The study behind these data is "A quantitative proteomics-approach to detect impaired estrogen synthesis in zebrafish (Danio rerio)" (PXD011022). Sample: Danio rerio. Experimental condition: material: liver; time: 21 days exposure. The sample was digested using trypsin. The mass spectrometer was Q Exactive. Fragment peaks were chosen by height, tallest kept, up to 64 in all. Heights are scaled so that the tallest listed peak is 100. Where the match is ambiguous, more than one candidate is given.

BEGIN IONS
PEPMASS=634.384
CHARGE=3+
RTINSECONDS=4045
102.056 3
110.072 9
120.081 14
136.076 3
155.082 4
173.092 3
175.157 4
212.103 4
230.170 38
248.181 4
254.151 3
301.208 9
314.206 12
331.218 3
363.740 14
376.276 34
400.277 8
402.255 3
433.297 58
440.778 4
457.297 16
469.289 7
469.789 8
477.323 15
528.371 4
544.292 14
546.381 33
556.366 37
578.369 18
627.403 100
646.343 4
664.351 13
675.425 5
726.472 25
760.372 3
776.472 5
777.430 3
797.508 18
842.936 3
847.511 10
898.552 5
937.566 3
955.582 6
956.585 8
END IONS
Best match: [+229.1629]-AVGVAVATGVATEIGK[+229.1629]
Chance of being right: 0.99
Calculated monoisotopic mass: 1900.1399 Da
Explained intensity: 71%
Bonds covered: 15 of 15
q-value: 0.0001
Source protein: Calcium-transporting ATPase (atp2a1l, A0A2R8RK22)
Species: Danio rerio
Precursor neutral mass: 1900.130 Da
Stretches of unproven order: none
Fragment matches: [(376.276, "y1"), (433.297, "y2"), (546.381, "y3"), (675.425, "y4"), (776.472, "y5"), (847.511, "y6"), (301.208, "b1"), (400.277, "b2"), (457.297, "b3"), (556.366, "b4"), (627.403, "b5"), (726.472, "b6"), (797.508, "b7"), (898.552, "b8"), (955.582, "b9"), (528.371, "y3-H2O"), (937.566, "b9-H2O"), (155.082, "AT-H2O internal"), (173.092, "AT internal"), (102.056, "imm E"), (230.170, "whole tag")]